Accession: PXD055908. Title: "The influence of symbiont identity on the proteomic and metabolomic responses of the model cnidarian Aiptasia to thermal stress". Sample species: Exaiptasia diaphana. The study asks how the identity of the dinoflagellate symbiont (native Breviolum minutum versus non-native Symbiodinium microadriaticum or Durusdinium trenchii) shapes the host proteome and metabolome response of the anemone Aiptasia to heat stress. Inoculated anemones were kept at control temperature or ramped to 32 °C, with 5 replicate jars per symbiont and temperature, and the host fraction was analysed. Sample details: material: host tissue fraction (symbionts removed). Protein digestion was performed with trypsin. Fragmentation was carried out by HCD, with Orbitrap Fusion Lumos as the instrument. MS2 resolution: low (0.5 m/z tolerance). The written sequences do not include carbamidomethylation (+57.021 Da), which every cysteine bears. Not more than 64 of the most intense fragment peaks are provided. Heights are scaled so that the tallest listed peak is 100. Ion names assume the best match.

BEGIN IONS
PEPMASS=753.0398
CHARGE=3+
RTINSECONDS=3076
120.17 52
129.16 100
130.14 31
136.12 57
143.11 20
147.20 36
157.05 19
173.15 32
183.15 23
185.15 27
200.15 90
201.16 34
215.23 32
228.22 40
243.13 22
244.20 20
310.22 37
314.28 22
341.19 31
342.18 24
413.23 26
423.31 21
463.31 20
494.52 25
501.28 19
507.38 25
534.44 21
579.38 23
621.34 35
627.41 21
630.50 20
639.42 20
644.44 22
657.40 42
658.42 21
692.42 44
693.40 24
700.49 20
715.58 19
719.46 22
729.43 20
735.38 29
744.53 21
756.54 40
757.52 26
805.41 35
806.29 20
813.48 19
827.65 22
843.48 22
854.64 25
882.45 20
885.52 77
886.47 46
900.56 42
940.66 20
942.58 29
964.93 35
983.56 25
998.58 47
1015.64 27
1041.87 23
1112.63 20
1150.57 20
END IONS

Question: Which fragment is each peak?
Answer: 147.20 -> y1, 310.22 -> y2, 423.31 -> y3, 657.40 -> y5, 756.54 -> y6, 885.52 -> y7, 998.58 -> y8, 1015.64 -> y17^2+, 228.22 -> b2, 413.23 -> b4, 983.56 -> b9, 1112.63 -> b10, 630.50 -> b11^2+, 882.45 -> b15^2+, 129.16 -> y1-18, 200.15 -> a2, 314.28 -> a3, 621.34 -> b6-17 or b11-18^2+, 639.42 -> y5-18 or y16^3+, 136.12 -> immonium Y, 658.42 -> y5 iso1, 886.47 -> y7 iso1

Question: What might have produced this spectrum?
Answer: NLNAKPTDEEM[Oxidation]LEVYALYK
ID confidence: 99%

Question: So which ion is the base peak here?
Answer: Ion: y1-18. m/z: 129.16. Corresponds to the last residue (K), charge 1+ after loss of water.

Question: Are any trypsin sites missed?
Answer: Count: 0.

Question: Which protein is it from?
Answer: ACB domain-containing protein (A0A913WRU8), residues 14 to 32.

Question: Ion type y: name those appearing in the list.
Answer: y1, y2, y3, y5, y6, y7, y8 and y17.